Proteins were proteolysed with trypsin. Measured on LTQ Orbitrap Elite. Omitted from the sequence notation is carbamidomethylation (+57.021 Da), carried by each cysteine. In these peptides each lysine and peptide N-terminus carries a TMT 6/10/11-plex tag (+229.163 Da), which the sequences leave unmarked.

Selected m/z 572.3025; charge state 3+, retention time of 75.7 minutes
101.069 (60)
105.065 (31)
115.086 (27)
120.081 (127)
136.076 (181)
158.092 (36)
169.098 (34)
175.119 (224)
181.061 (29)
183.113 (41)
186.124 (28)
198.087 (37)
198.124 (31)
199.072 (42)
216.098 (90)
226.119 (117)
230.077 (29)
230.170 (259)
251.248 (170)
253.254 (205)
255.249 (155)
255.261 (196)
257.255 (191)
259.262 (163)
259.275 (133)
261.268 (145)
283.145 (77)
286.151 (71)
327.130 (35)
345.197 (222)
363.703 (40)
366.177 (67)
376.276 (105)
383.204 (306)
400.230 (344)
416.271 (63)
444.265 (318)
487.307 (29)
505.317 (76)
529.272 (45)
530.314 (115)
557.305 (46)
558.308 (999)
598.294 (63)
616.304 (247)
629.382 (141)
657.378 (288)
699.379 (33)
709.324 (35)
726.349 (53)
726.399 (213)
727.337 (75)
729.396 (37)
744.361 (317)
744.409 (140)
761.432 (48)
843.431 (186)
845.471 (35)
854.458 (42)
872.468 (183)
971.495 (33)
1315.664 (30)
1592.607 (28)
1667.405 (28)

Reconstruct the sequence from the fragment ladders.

The precursor at m/z 572.3025 with charge 3+ has a neutral mass of 1713.886 Da.

y ladder, starting at 19.018 for water plus a proton, read from the C-terminus:
y1 175.119: +156.101 = R
y3 400.230: +225.111 = a gap consistent with P + Q
y4 529.272: +129.042 = E
y5 616.304: +87.032 = S
y6 744.361: +128.057 = Q
y7 843.431: +99.070 = V
y8 971.495: +128.064 = Q
Interval from the last y ion to the full peptide (MH+): 743.40 = an unread stretch

b ions in order from the N-terminus, measured from a proton (1.007):
b1 345.197: +344.190 = D with the terminal +229.16
b2 444.265: +99.068 = V
b3 558.308: +114.043 = N
b4 657.378: +99.070 = V
b5 744.409: +87.031 = S
b6 872.468: +128.059 = Q
b(n) 1315.664: +443.196 = an unread stretch
From the final b ion to the full peptide (MH+, water subtracted): 381.22 = an unread stretch

Reading, N- to C-terminus: DVNVSQVQSE(225.111 Da)R (unresolved stretches are given as masses).

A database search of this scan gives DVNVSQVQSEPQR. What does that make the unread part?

- PQ: calculated 225.111, observed 225.111
Total: 1713.885 Da calculated, 1713.886 Da from the precursor.

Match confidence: 99%
Explained peaks:
  101.069 imm(Q)
  158.092 y_1-NH3
  175.119 y_1
  198.087 int(SQ-H2O)
  198.124 int(PQ-CO)
  216.098 int(SQ)
  226.119 int(PQ)
  230.170 intact tag
  286.151 y_2-NH3
  345.197 b_1
  383.204 y_3-NH3
  400.230 y_3
  416.271 a_2
  444.265 b_2
  529.272 y_4
  530.314 a_3
  558.308 b_3
  598.294 y_5-H2O
  616.304 y_5
  629.382 a_4
  657.378 b_4
  726.349 y_6-H2O
  726.399 b_5-H2O
  727.337 y_6-NH3
  744.361 y_6
  744.409 b_5
  843.431 y_7
  854.458 b_6-H2O
  872.468 b_6
  971.495 y_8
  1315.664 b_10